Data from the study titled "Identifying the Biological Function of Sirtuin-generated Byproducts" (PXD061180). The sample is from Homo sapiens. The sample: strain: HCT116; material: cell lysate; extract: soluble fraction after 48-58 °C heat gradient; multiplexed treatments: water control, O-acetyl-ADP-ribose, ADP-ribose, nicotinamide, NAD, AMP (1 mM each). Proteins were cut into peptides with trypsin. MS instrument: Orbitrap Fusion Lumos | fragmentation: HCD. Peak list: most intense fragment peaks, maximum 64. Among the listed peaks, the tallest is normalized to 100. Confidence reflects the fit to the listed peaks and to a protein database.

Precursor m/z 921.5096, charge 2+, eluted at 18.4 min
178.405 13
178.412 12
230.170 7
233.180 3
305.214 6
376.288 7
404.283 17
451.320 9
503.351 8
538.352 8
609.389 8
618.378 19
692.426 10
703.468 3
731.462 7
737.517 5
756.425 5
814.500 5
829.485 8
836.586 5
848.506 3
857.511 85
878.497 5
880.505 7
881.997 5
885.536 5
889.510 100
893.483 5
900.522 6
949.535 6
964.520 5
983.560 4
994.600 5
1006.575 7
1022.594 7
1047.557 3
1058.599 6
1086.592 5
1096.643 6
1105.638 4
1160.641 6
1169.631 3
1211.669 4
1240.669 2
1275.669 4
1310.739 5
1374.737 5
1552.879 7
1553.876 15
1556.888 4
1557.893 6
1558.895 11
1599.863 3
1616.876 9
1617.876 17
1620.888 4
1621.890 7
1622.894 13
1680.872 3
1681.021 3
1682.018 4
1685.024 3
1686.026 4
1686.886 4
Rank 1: [+304.2071]-VVDLM[+15.9949]AHM[+15.9949]ASK[+304.2071] - 0.99
PTMs: a TMTpro tag on the N-terminus, oxidation on M5, oxidation on M8 and a TMTpro tag on K11 | Calculated monoisotopic mass: 1841.0036 Da | Mass error: +0.6 ppm | Source protein: Glyceraldehyde-3-phosphate dehydrogenase (GAPDH, P04406) | Taxon: Homo sapiens | Measured neutral mass: 1841.005 Da | Residues the ladder does not order: none
Ion assignments: [(889.510, "precursor-CH4SO(2+)"), (618.378, "b3"), (404.283, "b1"), (692.426, "y4-CH4SO"), (451.320, "y1"), (503.351, "b2"), (609.389, "y3"), (538.352, "y2"), (829.485, "y5-CH4SO"), (731.462, "b4"), (1022.594, "b7-CH4SO"), (376.288, "a1"), (949.535, "b6"), (1058.599, "a7"), (1160.641, "y8-CH4SO"), (900.522, "y6-CH4SO"), (305.214, "whole tag"), (885.536, "b6-CH4SO"), (878.497, "b5"), (1374.737, "y10-CH4SO"), (756.425, "y4"), (893.483, "y5"), (814.500, "b5-CH4SO"), (964.520, "y6"), (1086.592, "b7"), (1275.669, "y9-CH4SO"), (1047.557, "y7-CH4SO"), (1169.631, "b8-CH4SO"), (703.468, "a4"), (1240.669, "b9-CH4SO")]